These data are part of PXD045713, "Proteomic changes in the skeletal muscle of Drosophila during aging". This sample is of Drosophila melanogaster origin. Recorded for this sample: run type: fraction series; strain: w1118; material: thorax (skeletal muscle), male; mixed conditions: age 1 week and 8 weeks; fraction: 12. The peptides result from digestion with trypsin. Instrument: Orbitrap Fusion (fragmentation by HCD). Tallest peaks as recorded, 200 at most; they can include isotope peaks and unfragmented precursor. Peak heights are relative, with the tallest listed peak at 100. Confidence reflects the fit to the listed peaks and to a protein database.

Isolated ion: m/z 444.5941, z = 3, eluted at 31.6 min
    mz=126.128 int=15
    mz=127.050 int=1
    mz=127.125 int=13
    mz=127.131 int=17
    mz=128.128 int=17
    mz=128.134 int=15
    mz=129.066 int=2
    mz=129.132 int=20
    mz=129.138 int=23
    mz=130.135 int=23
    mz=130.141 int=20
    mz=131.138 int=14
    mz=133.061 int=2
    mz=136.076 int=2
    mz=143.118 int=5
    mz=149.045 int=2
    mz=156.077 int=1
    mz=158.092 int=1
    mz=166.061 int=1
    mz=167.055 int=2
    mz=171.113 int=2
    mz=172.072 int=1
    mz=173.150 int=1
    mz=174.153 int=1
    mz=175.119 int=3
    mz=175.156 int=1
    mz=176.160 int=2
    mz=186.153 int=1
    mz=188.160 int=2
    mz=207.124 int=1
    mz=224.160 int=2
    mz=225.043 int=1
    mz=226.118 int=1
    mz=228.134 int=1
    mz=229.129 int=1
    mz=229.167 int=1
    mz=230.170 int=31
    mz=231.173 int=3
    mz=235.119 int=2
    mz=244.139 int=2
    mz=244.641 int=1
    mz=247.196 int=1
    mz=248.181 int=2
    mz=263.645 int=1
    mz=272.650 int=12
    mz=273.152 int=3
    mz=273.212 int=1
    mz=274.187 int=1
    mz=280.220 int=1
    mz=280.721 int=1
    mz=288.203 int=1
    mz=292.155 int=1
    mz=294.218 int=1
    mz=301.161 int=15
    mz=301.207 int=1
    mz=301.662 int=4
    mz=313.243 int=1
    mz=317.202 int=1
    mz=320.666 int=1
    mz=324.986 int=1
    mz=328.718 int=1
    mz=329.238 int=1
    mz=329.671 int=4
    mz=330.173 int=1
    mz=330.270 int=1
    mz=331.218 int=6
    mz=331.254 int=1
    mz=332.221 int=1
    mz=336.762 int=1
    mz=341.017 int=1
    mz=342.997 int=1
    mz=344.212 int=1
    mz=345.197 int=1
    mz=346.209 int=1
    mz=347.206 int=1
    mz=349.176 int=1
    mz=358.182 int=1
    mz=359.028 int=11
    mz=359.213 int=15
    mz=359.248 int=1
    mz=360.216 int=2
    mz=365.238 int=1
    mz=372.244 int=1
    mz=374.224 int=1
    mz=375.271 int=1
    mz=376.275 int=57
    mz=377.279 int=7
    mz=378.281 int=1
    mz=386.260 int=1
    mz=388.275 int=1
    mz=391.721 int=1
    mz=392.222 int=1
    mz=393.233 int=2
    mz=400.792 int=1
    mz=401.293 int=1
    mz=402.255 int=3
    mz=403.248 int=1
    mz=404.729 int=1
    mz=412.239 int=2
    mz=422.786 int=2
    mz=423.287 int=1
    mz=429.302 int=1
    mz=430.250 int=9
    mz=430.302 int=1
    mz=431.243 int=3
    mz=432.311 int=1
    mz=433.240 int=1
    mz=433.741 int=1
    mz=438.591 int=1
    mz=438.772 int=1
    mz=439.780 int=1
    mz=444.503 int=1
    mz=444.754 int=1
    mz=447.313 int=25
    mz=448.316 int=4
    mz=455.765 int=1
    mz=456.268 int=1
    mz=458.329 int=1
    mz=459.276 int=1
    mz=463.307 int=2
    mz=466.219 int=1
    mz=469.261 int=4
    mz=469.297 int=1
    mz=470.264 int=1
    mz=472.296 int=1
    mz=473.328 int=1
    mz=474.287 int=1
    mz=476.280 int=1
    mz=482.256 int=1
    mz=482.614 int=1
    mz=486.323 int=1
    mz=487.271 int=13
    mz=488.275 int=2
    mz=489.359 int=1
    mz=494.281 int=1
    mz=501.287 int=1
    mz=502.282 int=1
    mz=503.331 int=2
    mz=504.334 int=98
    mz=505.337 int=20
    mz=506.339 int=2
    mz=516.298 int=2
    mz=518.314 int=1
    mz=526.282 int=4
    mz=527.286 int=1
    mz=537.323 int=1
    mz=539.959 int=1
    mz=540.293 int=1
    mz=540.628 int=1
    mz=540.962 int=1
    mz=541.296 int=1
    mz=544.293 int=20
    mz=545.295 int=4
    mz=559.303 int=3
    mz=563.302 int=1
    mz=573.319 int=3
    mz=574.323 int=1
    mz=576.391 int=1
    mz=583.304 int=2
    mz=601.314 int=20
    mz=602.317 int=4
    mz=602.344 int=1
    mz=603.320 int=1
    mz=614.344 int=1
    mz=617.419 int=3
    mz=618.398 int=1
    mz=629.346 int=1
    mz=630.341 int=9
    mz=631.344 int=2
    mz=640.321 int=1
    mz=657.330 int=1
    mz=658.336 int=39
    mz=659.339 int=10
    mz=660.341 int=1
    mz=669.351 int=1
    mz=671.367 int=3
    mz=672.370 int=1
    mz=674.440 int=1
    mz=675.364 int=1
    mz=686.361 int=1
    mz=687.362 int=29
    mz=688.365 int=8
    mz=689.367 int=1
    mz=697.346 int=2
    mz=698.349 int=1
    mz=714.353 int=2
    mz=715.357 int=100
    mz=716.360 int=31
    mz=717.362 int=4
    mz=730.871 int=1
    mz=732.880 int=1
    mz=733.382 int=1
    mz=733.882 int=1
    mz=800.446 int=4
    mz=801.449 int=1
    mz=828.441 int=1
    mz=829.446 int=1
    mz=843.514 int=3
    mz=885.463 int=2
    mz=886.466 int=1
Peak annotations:
376.275 y1 +K[+229.1629]
447.313 y2 +A
224.160 y2++
504.334 y3 +G
617.419 y4 +L
674.440 y5 +G
359.213 b1 +[+229.1629]-E
430.250 b2 +A
487.271 b3 +G
544.293 b4 +G
601.314 b5 +G
658.336 b6 +G
715.357 b7 +G
828.441 b8 +L
885.463 b9 +G
359.248 y1-NH3
429.302 y2-H2O
486.323 y3-H2O
412.239 b2-H2O
469.261 b3-H2O
526.282 b4-H2O
583.304 b5-H2O
640.321 b6-H2O
697.346 b7-H2O
331.218 a1
402.255 a2
459.276 a3
516.298 a4
573.319 a5
630.341 a6
687.362 a7
800.446 a8
438.591 parent-H2O+++
129.066 int AG
143.118 int GL-CO
171.113 int GL
172.072 int GGG
228.134 int GGL
230.170 tag ion
126.128 reporter ion
127.125 reporter ion
127.131 reporter ion
128.128 reporter ion
128.134 reporter ion
129.132 reporter ion
129.138 reporter ion
130.135 reporter ion
130.141 reporter ion
131.138 reporter ion
231.173 tag ion isotope
332.221 a1 isotope
360.216 b1 isotope
377.279 y1 isotope
378.281 y1 2nd isotope
430.302 y2-H2O isotope
448.316 y2 isotope
470.264 b3-H2O isotope
488.275 b3 isotope
505.337 y3 isotope
506.339 y3 2nd isotope
527.286 b4-H2O isotope
545.295 b4 isotope
574.323 a5 isotope
602.317 b5 isotope
603.320 b5 2nd isotope
631.344 a6 isotope
659.339 b6 isotope
660.341 b6 2nd isotope
688.365 a7 isotope
689.367 a7 2nd isotope
698.349 b7-H2O isotope
716.360 b7 isotope
717.362 b7 2nd isotope
801.449 a8 isotope
829.446 b8 isotope
886.466 b9 isotope
Peptide matches: {"[+229.1629]-EAGGGGGLGAK[+229.1629]": "99%"}
Mods: a TMT 6/10/11-plex tag on the N-terminus and a TMT 6/10/11-plex tag on K11
Calculated monoisotopic mass: 1330.7611 Da
Matched intensity: 83%
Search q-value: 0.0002